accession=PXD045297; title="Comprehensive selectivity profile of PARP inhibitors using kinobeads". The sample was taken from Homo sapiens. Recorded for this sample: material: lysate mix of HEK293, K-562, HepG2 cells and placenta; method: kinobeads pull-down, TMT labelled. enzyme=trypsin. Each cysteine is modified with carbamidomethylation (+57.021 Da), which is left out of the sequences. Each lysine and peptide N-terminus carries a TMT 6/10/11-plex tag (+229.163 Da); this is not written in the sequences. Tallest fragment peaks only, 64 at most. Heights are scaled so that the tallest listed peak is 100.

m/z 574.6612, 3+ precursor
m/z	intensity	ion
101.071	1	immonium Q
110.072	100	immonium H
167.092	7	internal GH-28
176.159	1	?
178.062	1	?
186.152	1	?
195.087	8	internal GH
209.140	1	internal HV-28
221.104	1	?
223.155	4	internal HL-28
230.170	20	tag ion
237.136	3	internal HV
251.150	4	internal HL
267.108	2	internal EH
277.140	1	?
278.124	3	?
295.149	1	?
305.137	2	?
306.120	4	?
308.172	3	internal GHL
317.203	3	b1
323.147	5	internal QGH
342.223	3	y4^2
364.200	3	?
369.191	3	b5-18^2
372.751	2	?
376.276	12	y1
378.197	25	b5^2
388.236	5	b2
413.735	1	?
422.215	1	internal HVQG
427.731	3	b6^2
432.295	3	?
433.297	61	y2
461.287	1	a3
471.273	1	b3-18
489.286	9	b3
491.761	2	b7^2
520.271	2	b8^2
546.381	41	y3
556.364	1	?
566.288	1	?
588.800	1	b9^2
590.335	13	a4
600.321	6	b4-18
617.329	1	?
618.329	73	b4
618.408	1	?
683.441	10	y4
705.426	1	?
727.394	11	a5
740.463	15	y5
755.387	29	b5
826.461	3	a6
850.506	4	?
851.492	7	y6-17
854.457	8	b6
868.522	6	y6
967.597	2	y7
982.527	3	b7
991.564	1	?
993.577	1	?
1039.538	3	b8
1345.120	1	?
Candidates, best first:
#1 SATEHVQGHLGK [0.99]
Mods: only the fixed ones | Elemental formula: C69[13C]8H126N20[15N]2O22 | Theoretical neutral mass: 1720.9626 Da | Precursor error: -0.5 ppm | Share of listed intensity explained: 93% | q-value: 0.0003 | Protein match: Beta-adrenergic receptor kinase 1 (GRK2, P25098) | Organism: Homo sapiens | Neutral mass: 1720.962 Da | Stretches of unproven order: none